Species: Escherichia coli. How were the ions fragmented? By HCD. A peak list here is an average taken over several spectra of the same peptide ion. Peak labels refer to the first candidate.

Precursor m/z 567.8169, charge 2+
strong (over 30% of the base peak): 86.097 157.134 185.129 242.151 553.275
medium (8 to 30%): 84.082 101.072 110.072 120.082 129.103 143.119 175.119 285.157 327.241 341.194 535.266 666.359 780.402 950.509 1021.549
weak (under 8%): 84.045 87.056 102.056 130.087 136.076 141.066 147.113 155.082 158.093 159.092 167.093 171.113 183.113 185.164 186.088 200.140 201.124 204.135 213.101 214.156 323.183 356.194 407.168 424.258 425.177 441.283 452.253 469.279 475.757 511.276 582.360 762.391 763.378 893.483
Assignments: {"147.113": "y1 +K", "341.194": "y2 +H(cam)", "553.275": "y4 +PD", "666.359": "y5 +I", "780.402": "y6 +N", "893.483": "y7 +I", "950.509": "y8 +G", "475.757": "y8^2", "1021.549": "y9 +A", "511.276": "y9^2", "185.129": "b2 +IA", "242.151": "b3 +G", "469.279": "b5 +IN", "582.360": "b6 +I", "129.103": "y1-H2O", "130.087": "y1-NH3", "323.183": "y2-H2O", "535.266": "y4-H2O", "762.391": "y6-H2O", "763.378": "y6-NH3", "452.253": "b5-NH3", "157.134": "a2", "214.156": "a3", "441.283": "a5", "143.119": "GI-CO internal", "171.113": "GI internal", "285.157": "GIN internal", "356.194": "AGIN internal", "407.168": "PDH(cam) internal", "84.082": "imm. K-NH3", "86.097": "imm. L/I", "87.056": "imm. N", "110.072": "imm. H"}
Shortlist: {"IAGINIPDH(cam)K": "almost certain"}
Modified residues: carbamidomethylation on H9
Elemental formula: C50H83N15O15
Calculated mass: 1133.6193 Da
Cleavages seen: 8 of 9
From protein: Small ribosomal subunit protein uS13 (rpsM, P0A7S9)